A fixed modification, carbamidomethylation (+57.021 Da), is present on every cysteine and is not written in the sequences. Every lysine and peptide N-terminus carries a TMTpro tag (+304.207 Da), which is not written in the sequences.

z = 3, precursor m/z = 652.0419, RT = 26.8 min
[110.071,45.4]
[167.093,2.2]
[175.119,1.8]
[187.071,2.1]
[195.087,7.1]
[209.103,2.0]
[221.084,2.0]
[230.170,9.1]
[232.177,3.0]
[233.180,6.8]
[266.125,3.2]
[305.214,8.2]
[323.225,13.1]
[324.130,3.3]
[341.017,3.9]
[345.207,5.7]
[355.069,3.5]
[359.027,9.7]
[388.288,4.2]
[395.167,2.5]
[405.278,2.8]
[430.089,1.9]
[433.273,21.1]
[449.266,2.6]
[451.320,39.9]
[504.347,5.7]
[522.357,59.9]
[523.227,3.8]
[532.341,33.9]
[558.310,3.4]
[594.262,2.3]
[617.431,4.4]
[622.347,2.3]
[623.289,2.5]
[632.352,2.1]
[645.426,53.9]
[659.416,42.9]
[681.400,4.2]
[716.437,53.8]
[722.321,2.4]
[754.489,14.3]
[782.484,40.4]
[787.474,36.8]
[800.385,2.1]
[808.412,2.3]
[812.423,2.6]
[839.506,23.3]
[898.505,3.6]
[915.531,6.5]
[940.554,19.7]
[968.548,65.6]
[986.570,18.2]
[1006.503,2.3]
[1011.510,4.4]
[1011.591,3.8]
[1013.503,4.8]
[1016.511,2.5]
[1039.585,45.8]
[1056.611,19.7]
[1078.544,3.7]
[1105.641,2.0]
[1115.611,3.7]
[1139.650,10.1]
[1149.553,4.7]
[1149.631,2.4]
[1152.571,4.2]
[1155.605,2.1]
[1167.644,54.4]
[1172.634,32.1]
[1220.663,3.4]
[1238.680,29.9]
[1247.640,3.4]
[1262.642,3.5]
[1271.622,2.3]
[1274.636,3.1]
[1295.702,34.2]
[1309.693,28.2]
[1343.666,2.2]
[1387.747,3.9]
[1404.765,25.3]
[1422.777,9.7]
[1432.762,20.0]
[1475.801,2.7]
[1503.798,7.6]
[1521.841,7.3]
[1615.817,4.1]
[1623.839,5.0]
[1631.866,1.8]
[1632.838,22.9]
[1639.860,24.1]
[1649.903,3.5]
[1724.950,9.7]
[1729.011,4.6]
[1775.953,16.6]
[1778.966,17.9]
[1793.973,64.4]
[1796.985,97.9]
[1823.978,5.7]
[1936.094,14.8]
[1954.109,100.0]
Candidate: QVLHGEAQAGHAK [0.99]
Modified residues: only the fixed ones
Formula: C73[13C]14H142N22[15N]4O24
Calculated monoisotopic mass: 1953.1041 Da
Residues the ladder does not order: none
Peak annotations: 110.071 (imm(H)) | 167.093 (int. HG-CO) | 187.071 (int. GE) | 195.087 (int. HG) | 209.103 (int. HA) | 266.125 (int. AGH) | 305.214 (intact tag) | 324.130 (int. HGE) | 395.167 (int. HGEA) | 405.278 (a1) | 433.273 (b1) | 451.320 (y1) | 504.347 (a2) | 522.357 (y2) | 532.341 (b2) | 558.310 (y8++) | 617.431 (a3) | 645.426 (b3) | 659.416 (y3) | 716.437 (y4) | 754.489 (a4) | 782.484 (b4) | 787.474 (y5) | 839.506 (b5) | 898.505 (y6-NH3) | 915.531 (y6) | 940.554 (a6) | 968.548 (b6) | 986.570 (y7) | 1011.591 (a7) | 1039.585 (b7) | 1115.611 (y8) | 1139.650 (a8) | 1149.631 (b8-H2O) | 1155.605 (y9-NH3) | 1167.644 (b8) | 1172.634 (y9) | 1220.663 (b9-H2O) | 1238.680 (b9) | 1295.702 (b10) | 1309.693 (y10) | 1404.765 (y11-H2O) | 1422.777 (y11) | 1432.762 (b11) | 1475.801 (a12) | 1503.798 (b12) | 1521.841 (y12) | 1954.109 (prec)

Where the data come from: Sample organism: Rattus norvegicus. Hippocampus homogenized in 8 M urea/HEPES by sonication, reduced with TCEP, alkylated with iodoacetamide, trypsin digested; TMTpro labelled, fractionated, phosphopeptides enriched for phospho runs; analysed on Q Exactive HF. Conditions of this sample: material: hippocampus; time: aged (70 weeks old at start); tmt mix: ethanol gavage and water gavage rats; fraction: 2. Proteolysis was carried out with trypsin. Mass spectrometer: Q Exactive HF.